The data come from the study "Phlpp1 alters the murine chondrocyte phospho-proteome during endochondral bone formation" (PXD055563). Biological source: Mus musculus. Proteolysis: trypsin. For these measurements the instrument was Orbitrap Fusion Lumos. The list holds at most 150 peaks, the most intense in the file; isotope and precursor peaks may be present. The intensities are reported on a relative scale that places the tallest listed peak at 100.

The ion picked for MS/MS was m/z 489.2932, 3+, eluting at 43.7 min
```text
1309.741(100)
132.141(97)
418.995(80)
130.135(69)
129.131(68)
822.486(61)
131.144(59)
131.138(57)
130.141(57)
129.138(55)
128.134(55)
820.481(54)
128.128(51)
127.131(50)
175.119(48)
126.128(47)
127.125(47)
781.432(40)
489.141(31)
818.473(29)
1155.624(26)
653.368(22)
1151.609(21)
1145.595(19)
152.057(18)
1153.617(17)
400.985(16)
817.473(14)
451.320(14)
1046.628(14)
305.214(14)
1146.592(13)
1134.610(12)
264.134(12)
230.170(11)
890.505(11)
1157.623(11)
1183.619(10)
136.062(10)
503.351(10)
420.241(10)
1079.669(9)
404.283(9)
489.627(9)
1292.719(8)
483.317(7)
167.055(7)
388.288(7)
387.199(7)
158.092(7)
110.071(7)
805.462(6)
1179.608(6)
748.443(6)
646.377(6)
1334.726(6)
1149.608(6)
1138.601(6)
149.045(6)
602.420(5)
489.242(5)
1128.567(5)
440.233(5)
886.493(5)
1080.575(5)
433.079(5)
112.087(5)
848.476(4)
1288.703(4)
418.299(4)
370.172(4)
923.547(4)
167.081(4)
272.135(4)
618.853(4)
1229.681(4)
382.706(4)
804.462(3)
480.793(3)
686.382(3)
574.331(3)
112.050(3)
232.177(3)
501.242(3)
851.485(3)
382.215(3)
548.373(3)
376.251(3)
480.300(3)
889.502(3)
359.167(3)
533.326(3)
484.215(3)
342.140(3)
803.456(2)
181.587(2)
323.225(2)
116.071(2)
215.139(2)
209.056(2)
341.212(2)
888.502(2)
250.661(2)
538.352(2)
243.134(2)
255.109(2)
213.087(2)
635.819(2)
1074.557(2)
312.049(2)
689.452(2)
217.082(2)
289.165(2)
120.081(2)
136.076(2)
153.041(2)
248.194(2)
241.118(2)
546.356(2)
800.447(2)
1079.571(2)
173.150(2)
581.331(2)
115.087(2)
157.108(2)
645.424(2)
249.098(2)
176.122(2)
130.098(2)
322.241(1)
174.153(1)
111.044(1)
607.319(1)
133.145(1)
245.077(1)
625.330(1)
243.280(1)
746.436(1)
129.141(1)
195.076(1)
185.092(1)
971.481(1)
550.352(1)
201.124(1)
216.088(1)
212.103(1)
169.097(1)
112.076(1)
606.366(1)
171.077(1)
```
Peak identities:
| m/z | ion |
|---|---|
| 175.119 | y1+ |
| 387.199 | y3+ |
| 501.242 | y4+ |
| 1046.628 | y6+ |
| 420.241 | b1+ |
| 533.326 | b2+ |
| 483.317 | b3++ |
| 1079.669 | b4+ |
| 646.377 | b6++ |
| 157.108 | y1-H2O+ |
| 158.092 | y1-NH3+ |
| 272.135 | y2-H2O+ |
| 370.172 | y3-NH3+ |
| 484.215 | y4-NH3+ |
| 112.087 | Imm-R-NH3 |
| 305.214 | tag ion |
| 126.128 | reporter ion |
| 127.125 | reporter ion |
| 127.131 | reporter ion |
| 128.128 | reporter ion |
| 128.134 | reporter ion |
| 129.131 | reporter ion |
| 129.138 | reporter ion |
| 129.141 | reporter ion |
| 130.135 | reporter ion |
| 130.141 | reporter ion |
| 131.138 | reporter ion |
| 131.144 | reporter ion |
| 132.141 | reporter ion |
| 133.145 | reporter ion |
| 176.122 | y1+ isotope |
Candidate sequences:
  [TMTpro]-DLK[TMTpro]NPDR [high]
Mods: a TMTpro tag on the N-terminus and a TMTpro tag on K3 | Molecular formula: C51[13C]14H110N14[15N]4O19 | Protein match: UDP-glucose 6-dehydrogenase (Ugdh, O70475)